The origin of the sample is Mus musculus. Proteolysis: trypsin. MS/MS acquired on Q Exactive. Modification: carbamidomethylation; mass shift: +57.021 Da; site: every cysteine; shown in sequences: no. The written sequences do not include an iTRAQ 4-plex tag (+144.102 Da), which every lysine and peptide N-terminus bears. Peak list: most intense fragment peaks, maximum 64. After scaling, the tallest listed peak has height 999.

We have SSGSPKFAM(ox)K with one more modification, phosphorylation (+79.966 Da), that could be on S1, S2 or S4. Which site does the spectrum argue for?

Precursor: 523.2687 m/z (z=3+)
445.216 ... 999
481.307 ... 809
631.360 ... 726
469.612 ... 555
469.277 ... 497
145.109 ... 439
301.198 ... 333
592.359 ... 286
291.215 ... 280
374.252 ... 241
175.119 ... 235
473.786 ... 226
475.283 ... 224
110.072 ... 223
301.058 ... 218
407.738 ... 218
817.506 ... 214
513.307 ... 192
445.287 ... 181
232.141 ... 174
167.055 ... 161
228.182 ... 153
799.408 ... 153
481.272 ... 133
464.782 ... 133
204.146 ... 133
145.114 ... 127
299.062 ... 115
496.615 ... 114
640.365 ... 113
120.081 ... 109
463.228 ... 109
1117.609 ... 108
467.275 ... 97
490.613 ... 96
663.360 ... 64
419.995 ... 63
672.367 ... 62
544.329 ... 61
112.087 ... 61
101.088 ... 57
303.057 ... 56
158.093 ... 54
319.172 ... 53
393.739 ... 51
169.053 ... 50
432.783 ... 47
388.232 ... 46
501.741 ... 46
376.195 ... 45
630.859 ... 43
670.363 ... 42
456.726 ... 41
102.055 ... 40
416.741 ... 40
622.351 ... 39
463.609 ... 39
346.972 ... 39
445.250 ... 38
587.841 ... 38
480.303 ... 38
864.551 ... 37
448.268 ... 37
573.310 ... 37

The modification resides on S4; written in full, SSGS(ph)PKFAM(ox)K. Putting the modification on S4 matches b2+ at 319.172 and b3+ at 376.195; putting it on S2 does not. The evidence from b1+ at 232.141, b2+ at 319.172 and b3+ at 376.195 fits S4 and not S1.

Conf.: 0.99
Assignments: 291.215 -> y1+, 464.782 -> y5++, 513.307 -> y6++, 232.141 -> b1+, 319.172 -> b2+, 376.195 -> b3+, 456.726 -> b6++, 374.252 -> y2-CH4SO+, 445.287 -> y3-CH4SO+, 592.359 -> y4-CH4SO+, 864.551 -> y5-CH4SO+, 432.783 -> y5-CH4SO++, 481.307 -> y6-CH4SO++, 445.216 -> b4-H3PO4+, 407.738 -> b6-H3PO4++, 481.272 -> b7-H3PO4++, 204.146 -> a1+, 490.613 -> p-H3PO4+++, 120.081 -> imm. F, 145.109 -> whole tag